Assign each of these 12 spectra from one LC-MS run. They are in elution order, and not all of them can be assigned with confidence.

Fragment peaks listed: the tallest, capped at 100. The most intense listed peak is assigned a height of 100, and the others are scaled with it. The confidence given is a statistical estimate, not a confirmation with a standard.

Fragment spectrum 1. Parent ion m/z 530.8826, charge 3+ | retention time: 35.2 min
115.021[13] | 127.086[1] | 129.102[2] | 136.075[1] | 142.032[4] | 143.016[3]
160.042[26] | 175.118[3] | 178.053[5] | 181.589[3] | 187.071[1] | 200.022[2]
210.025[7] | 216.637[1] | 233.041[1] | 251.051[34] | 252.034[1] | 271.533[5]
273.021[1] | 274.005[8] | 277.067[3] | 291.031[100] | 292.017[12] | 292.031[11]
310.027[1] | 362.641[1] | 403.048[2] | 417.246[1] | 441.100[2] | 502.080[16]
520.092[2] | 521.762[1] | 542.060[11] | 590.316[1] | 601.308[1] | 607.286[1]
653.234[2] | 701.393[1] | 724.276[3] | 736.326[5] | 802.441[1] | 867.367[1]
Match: RETYGEMADC(cam)C(cam)AK, probability 75%
Ions assigned: y1-H2O+ (129.10), imm(Y) (136.08), y6++ (362.64), b5+ (607.29), y5+ (653.23), y6+ (724.28), b6+ (736.33), b7+ (867.37)

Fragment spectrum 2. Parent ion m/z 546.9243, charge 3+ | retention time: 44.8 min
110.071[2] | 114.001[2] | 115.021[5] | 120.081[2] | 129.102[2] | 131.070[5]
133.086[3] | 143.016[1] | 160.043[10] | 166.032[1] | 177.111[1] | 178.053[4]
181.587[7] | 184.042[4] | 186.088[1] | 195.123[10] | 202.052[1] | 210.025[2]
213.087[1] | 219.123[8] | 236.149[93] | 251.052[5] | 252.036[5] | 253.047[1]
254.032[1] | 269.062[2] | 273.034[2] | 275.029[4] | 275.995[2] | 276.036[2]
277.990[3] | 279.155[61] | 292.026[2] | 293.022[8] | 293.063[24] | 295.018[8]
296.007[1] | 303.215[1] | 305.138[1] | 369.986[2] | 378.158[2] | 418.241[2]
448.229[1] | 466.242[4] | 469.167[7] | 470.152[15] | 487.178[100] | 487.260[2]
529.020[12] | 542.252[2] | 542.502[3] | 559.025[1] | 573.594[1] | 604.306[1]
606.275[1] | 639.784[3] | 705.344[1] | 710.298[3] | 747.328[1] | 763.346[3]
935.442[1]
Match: LGQEFEETTADN(deam)RK, probability 75%
Ions assigned: imm(F) (120.08), y1-H2O+ (129.10), y2+ (303.22), y3+ (418.24), y5+ (604.31), y10++ (606.28), y6+ (705.34), y13++ (763.35), y8+ (935.44)

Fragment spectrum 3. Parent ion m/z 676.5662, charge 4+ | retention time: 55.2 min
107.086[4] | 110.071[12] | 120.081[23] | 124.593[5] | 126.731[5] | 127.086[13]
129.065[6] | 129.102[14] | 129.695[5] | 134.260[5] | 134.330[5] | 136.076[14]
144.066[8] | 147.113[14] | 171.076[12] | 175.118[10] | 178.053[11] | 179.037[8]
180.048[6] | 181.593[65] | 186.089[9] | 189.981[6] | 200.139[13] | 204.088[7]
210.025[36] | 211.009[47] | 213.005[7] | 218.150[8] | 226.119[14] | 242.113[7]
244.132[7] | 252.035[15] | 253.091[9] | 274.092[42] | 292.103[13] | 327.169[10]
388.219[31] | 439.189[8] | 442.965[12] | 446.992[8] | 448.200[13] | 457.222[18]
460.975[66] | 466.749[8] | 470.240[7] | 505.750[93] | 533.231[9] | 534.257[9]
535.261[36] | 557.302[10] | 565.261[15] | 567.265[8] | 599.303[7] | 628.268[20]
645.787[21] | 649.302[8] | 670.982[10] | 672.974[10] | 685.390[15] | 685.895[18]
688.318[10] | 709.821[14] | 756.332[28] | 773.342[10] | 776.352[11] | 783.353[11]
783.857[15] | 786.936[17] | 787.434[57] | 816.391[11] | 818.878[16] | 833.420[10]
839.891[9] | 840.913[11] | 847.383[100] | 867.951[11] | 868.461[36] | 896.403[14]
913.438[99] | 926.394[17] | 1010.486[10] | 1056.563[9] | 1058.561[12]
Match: GAP(ox)GDRGEP(ox)GPP(ox)GPAGFAGPPGADGQP(ox)GAK, probability 60%
Ions assigned: imm(F) (120.08), b2+ (129.07), y1-H2O+ (129.10), y1+ (147.11), y2-H2O+ (200.14), y2+ (218.15), int. GPA (226.12), b3+ (242.11), y4+ (388.22), y10++ (457.22), y11++ (505.75), y12++ (534.26), int. P(ox)GDRGE (628.27), b14++ (645.79), y7+ (688.32), b16++ (709.82), b8+ (756.33), b17++ (783.35), b17++ 13C (783.86), y9+ (816.39), b18++ (818.88), y19++ (840.91), b19++ (847.38), y10-NH3+ (896.40), y10+ (913.44), b10+ (926.39), y11+ (1010.49)

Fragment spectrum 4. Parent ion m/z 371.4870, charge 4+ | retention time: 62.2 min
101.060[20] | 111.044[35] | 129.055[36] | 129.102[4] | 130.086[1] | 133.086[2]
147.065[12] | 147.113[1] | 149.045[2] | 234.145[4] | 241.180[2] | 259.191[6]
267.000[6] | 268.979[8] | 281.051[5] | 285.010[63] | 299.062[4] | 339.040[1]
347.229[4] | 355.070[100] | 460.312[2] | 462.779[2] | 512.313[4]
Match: KLGN(deam)LAKPTVIISK, probability 75%
Ions assigned: y1-H2O+ (129.10), y1-NH3+ (130.09), y1+ (147.11), y2+ (234.15), y3+ (347.23), y4+ (460.31), b9++ (462.78), b10++ (512.31)

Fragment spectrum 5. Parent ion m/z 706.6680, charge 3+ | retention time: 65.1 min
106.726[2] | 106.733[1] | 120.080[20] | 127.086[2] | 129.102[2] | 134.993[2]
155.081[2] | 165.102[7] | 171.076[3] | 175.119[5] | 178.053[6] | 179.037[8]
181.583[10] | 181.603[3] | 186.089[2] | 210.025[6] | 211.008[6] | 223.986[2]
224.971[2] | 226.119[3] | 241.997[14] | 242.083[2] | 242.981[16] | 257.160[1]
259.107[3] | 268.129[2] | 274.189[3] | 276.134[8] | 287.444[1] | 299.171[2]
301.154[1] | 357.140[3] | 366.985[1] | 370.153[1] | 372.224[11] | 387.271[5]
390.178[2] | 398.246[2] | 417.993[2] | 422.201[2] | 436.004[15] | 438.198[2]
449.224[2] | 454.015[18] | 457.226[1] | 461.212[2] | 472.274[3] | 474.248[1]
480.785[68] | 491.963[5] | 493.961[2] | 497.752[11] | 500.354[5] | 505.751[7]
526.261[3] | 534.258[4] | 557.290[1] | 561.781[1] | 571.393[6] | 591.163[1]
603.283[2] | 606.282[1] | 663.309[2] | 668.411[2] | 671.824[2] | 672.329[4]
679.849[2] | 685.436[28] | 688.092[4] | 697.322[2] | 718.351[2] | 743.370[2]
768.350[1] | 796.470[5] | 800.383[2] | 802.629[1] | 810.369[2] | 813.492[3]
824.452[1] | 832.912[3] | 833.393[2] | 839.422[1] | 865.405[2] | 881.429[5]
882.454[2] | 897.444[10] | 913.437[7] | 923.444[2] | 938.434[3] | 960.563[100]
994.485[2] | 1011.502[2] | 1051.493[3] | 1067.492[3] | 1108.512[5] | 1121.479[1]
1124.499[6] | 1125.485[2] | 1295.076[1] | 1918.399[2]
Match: GEP(ox)GPPGPAGFAGPP(ox)GADGQPGAK, probability 20%; or GEP(ox)GPP(ox)GPAGFAGPPGADGQPGAK, probability 15%
Ions assigned for the leading candidate: imm(F) (120.08), y1-H2O+ (129.10), y3-H2O+ (257.16), b4+ (357.14), y4+ (372.22), y10++ (457.23), y11++ (505.75), y12++ (534.26), y15-NH3++ (663.31), y15++ (671.82), y7+ (672.33), y8+ (743.37), y9+ (800.38), y19++ (832.91), b10+ (833.39), y20++ (881.43), y10+ (913.44), b12+ (1051.49), y12+ (1067.49), b13+ (1108.51)

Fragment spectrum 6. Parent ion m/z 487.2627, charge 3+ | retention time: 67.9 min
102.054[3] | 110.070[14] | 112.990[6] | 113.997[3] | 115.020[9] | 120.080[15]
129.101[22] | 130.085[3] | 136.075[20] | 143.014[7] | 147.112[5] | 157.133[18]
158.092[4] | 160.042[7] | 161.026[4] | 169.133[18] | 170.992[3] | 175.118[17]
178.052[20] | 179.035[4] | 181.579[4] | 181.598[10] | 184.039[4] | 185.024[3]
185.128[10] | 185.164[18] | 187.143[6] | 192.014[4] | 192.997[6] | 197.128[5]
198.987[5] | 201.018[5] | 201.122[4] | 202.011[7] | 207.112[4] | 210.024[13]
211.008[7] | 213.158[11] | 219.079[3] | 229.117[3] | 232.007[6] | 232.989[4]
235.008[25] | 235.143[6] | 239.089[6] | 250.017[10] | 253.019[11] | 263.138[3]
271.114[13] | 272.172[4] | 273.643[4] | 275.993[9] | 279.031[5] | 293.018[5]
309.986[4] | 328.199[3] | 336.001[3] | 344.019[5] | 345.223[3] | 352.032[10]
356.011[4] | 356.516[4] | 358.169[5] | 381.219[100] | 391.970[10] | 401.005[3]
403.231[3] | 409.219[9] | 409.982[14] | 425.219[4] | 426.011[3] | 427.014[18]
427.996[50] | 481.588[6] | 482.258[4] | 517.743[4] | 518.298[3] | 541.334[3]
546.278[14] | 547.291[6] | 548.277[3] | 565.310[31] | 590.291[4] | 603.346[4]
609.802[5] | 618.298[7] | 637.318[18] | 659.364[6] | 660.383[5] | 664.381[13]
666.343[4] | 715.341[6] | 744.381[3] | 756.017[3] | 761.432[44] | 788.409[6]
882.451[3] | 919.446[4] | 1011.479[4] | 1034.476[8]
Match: KLALDMEIHAYR, probability 90%
Precursor mass error: +0.7 ppm | Cleavages seen: 9 of 11 | Protein match: Prelamin-A/C (LMNA, P02545) | Location: 366-377
Ions assigned: imm(E) (102.05), imm(H) (110.07), imm(Y) (136.08), y1-NH3+ (158.09), y1+ (175.12), y4++ (273.64), y3+ (409.22), precursor-NH3+++ (481.59), y8++ (517.74), b5+ (541.33), y4+ (546.28), y10++ (609.80), y5+ (659.36), y11++ (666.34), y6+ (788.41), y7+ (919.45), y8+ (1034.48)

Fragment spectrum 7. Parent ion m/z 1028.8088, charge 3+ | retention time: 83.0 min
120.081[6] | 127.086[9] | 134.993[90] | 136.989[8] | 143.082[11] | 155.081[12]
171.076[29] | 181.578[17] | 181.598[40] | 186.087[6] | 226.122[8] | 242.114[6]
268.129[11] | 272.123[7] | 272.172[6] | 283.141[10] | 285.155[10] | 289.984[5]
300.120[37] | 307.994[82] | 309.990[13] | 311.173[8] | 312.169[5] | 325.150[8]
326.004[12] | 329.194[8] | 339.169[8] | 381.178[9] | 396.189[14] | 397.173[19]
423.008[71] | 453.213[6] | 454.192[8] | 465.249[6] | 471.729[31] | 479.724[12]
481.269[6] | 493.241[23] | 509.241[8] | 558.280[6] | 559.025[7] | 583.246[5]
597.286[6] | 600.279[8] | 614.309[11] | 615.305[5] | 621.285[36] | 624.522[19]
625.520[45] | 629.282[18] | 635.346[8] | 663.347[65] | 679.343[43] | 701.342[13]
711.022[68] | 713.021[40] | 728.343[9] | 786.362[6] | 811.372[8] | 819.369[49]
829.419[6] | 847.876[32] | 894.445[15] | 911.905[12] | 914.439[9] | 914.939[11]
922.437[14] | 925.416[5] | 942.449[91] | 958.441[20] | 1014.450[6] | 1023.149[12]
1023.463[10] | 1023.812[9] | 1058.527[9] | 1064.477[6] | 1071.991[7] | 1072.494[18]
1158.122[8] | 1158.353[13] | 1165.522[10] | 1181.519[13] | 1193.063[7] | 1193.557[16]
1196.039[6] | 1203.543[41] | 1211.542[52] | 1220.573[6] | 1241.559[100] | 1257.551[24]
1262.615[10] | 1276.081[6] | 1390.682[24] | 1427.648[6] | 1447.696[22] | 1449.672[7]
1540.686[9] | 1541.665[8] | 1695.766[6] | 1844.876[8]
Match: GLP(ox)GPPGAP(ox)GPQGFQGPP(ox)GEP(ox)GEP(ox)GASGPMGPR, probability 20%; or GLPGPP(ox)GAP(ox)GPQGFQGPP(ox)GEP(ox)GEP(ox)GASGPMGPR, probability 20%
Ions assigned for the leading candidate: imm(F) (120.08), int. GAP(ox) (242.11), int. P(ox)GP (268.13), y2+ (272.17), int. GPQ (283.14), int. P(ox)GE (300.12), y3-NH3+ (312.17), int. GPP(ox)G (325.15), y3+ (329.19), int. PGAP(ox) (339.17), int. P(ox)GPQ (396.19), int. PP(ox)GE (397.17), int. P(ox)GPQG (453.21), y10++ (471.73), int. P(ox)GPPGA (493.24), y6-NH3+ (597.29), int. P(ox)GPQGF (600.28), y6+ (614.31), y13++ (621.29), b8+ (663.35), y7+ (701.34), y17++ (819.37), y18++ (847.88), y19++ (911.91), y10-NH3+ (925.42), y10+ (942.45), b12+ (1058.53), y25++ (1211.54), y13+ (1241.56), b14+ (1262.62), b15+ (1390.68), b16+ (1447.70), y16+ (1540.69)

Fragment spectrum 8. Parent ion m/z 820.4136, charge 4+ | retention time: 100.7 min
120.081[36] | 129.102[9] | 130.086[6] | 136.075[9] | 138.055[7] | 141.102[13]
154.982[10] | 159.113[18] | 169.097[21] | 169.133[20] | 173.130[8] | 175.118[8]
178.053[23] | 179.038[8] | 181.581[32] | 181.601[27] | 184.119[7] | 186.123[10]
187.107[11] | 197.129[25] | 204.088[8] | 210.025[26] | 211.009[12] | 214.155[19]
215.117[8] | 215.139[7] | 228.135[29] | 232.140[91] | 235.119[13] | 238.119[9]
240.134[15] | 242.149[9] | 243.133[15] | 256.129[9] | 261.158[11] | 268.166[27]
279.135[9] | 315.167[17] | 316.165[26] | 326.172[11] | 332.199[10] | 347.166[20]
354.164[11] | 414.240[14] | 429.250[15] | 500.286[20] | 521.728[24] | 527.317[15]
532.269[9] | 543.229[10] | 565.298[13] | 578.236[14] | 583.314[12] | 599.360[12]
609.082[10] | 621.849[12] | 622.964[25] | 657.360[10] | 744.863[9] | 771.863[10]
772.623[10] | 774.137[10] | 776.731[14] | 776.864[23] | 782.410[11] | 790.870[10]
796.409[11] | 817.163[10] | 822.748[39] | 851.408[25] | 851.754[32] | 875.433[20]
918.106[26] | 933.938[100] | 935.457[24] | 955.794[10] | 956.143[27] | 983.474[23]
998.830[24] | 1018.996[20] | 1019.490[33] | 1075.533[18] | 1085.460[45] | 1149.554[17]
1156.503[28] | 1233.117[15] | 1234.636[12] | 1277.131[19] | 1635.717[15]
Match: VSVQLEASPAFLAVPVEKEQAPHC(cam)IC(cam)AN(deam)GR, probability 99%
Precursor mass error: +0.9 ppm | Cleavages seen: 15 of 29 | Protein match: Alpha-2-macroglobulin (A2M, P01023) | Location: 824-853
Ions assigned: imm(F) (120.08), a2+ (159.11), b2-H2O+ (169.10), y1+ (175.12), b2+ (187.11), y2-NH3+ (215.12), y2+ (232.14), int. ASP-H2O (238.12), int. ASP (256.13), b3-H2O+ (268.17), int. SVQ (315.17), int. PAF (316.17), int. PVE (326.17), int. AFL (332.20), y3+ (347.17), b4+ (414.24), int. PAFL (429.25), int. PAFLA (500.29), b5+ (527.32), y9++ (543.23), y5+ (578.24), int. PAFLAV (599.36), y16+++ (622.96), b8-H2O+ (796.41), y23+++ (851.41), y25+++ (918.11), y16++ (933.94), y26+++ (955.79), y17++ (983.47), y18++ (1019.00), y18++ 13C (1019.49), y19++ (1075.53), y9+ (1085.46), y10+ (1156.50), y22++ (1233.12)

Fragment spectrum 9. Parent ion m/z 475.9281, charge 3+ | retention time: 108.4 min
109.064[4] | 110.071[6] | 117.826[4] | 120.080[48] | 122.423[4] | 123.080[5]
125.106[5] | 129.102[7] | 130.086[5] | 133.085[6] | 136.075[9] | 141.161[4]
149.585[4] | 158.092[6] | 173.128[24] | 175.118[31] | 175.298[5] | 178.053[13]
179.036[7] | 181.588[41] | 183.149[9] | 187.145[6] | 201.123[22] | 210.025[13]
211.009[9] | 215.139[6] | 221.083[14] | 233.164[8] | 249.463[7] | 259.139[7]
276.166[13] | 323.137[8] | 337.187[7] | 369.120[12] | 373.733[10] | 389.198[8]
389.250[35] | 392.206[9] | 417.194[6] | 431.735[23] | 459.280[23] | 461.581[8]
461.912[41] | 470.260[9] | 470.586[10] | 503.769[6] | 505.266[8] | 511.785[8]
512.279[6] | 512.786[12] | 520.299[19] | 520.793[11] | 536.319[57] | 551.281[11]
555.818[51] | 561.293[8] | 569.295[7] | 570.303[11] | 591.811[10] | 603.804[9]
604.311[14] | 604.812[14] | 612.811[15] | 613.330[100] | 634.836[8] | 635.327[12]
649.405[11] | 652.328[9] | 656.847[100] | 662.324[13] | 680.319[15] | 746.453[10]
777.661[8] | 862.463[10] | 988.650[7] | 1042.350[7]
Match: no confident match

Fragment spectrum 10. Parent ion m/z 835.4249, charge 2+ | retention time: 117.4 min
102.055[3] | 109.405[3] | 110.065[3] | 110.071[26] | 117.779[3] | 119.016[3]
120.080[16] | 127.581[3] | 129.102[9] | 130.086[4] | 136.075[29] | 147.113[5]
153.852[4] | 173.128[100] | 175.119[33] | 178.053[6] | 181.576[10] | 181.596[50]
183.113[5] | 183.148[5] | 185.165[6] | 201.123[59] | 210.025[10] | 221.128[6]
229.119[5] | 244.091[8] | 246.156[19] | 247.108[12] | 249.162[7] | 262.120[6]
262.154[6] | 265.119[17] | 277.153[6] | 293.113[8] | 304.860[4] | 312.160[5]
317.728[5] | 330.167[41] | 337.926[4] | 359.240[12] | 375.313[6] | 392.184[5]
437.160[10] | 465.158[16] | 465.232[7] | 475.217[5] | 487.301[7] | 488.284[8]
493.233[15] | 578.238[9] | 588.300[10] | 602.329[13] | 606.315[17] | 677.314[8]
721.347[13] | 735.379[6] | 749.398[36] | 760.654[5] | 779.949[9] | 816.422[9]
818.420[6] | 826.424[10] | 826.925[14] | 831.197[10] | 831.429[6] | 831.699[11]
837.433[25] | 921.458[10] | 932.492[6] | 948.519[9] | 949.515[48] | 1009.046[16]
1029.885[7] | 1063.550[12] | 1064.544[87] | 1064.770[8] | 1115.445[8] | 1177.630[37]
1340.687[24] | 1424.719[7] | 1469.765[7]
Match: SLEYLDLSFN(deam)QIAR, probability 65%; or SLEYLDLSFNQ(deam)IAR, probability 35%
Protein match: Lumican (LUM, P51884) | Location: 185-198
Ions assigned for the leading candidate: imm(E) (102.06), imm(F) (120.08), imm(Y) (136.08), a2+ (173.13), y1+ (175.12), b2-H2O+ (183.11), b2+ (201.12), int. LD (229.12), y2+ (246.16), int. EY-CO (265.12), int. EY (293.11), b3-H2O+ (312.16), b3+ (330.17), y3+ (359.24), int. YLD (392.18), b4-H2O+ (475.22), y4+ (487.30), b4+ (493.23), b5-H2O+ (588.30), y5+ (602.33), b5+ (606.32), b6+ (721.35), y12++ (735.38), y6+ (749.40), b7-H2O+ (816.42), y7-H2O+ (818.42), precursor-H2O++ (826.42), precursor-NH3++ (826.93), b8+ (921.46), y8-NH3+ (932.49), y8+ (949.52), y9+ (1064.54), y10+ (1177.63), y11+ (1340.69), b12+ (1424.72)

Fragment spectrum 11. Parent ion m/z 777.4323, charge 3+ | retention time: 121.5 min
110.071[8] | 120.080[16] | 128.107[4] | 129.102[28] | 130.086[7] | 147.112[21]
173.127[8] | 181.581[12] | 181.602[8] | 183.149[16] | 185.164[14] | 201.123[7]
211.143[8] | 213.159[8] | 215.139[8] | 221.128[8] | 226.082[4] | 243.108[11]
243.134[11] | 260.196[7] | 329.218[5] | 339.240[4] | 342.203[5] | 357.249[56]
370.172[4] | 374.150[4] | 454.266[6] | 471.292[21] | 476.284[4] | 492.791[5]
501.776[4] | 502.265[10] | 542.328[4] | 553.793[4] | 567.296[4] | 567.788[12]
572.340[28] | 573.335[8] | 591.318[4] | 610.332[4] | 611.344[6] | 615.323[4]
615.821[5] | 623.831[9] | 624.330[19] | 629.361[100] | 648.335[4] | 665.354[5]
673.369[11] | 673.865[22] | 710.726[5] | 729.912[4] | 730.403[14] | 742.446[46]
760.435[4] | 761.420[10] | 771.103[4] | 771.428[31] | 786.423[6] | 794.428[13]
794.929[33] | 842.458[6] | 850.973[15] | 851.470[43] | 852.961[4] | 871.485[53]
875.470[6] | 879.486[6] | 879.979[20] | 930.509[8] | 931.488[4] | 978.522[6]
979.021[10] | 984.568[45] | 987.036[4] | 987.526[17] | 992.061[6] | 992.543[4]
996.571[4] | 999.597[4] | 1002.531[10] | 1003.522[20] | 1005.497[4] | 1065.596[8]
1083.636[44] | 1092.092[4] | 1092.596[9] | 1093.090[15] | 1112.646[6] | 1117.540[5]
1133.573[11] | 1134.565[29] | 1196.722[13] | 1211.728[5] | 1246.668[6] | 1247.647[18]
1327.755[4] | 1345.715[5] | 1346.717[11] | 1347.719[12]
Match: KVTFN(deam)GLNQMIVIELGTNPLK, probability 99%
Precursor mass error: +1.5 ppm | Cleavages seen: 18 of 20 | Protein match: Decorin (DCN, P07585) | Location: 167-187
Ions assigned: imm(F) (120.08), y1-H2O+ (129.10), y1-NH3+ (130.09), y1+ (147.11), int. VT-CO (173.13), int. IV-CO (185.16), int. VT (201.12), b2-NH3+ (211.14), int. IV (213.16), int. IE-CO (215.14), int. NQ (243.11), int. IE (243.13), y2+ (260.20), b3+ (329.22), y3-H2O+ (339.24), int. VIE (342.20), y3+ (357.25), int. GTNP (370.17), int. NQM (374.15), y4-NH3+ (454.27), y4+ (471.29), b4+ (476.28), y9++ (492.79), b9++ (502.27), y10++ (542.33), b10++ (567.79), y5+ (572.34), b5+ (591.32), y6-H2O+ (611.34), b11-H2O++ (615.32), b11-NH3++ (615.82), b11++ (624.33), y6+ (629.36), b6+ (648.34), b12-NH3++ (665.35), b12++ (673.87), b13++ (730.40), y7+ (742.45), b7+ (761.42), precursor-H2O+++ (771.43), b14-NH3++ (786.42), b14++ (794.93), b15-H2O++ (842.46), b15++ (851.47), y8+ (871.49), b8+ (875.47), b16++ (879.98), b17++ (930.51), b18-H2O++ (978.52), b18-NH3++ (979.02), y9+ (984.57), b18++ (987.53), y18-H2O++ (992.54), b9+ (1003.52), y10+ (1083.64), b20++ (1092.60), y20-NH3++ (1093.09), b10-NH3+ (1117.54), b10+ (1134.57), y11+ (1196.72), b11+ (1247.65), y12+ (1327.76), b12+ (1346.72), b12+ 13C (1347.72)

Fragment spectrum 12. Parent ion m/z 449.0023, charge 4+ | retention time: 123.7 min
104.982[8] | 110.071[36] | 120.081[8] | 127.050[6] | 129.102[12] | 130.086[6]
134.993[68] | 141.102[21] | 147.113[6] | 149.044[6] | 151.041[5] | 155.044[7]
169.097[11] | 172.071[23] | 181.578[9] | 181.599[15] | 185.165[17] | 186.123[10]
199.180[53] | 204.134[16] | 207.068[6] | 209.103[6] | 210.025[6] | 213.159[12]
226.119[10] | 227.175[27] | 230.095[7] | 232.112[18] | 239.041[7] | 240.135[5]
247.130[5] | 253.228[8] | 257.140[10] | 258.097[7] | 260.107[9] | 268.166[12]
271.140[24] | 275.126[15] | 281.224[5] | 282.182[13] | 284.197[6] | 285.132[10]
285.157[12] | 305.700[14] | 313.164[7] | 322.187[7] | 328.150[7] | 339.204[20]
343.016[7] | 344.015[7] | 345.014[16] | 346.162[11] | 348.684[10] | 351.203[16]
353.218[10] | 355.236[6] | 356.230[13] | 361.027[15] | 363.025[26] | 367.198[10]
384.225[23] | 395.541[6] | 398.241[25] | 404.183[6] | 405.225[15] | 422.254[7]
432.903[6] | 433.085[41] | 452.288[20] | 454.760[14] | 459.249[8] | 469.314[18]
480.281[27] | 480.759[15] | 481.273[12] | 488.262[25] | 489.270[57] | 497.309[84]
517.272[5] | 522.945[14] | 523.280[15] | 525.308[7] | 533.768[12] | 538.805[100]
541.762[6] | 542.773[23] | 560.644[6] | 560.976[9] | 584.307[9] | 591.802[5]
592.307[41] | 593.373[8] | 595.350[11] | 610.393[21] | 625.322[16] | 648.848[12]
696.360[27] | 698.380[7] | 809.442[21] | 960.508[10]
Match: no reliable match

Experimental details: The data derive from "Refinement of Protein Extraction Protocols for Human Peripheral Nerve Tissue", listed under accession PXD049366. This one is from Homo sapiens. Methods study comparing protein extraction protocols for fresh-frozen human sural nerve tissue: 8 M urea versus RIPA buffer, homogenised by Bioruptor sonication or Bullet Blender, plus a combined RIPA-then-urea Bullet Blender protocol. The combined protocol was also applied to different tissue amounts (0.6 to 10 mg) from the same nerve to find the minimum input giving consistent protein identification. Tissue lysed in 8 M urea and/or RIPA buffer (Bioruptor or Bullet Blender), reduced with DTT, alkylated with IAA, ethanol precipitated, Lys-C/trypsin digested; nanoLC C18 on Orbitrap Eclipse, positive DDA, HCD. Experimental condition: material: sural nerve tissue, fresh frozen; extract: RIPA buffer then 8 M urea, Bullet Blender; dose: 600 µg tissue. Cleavage enzyme: trypsin. Fragmentation was carried out by HCD, with Orbitrap Eclipse as the instrument.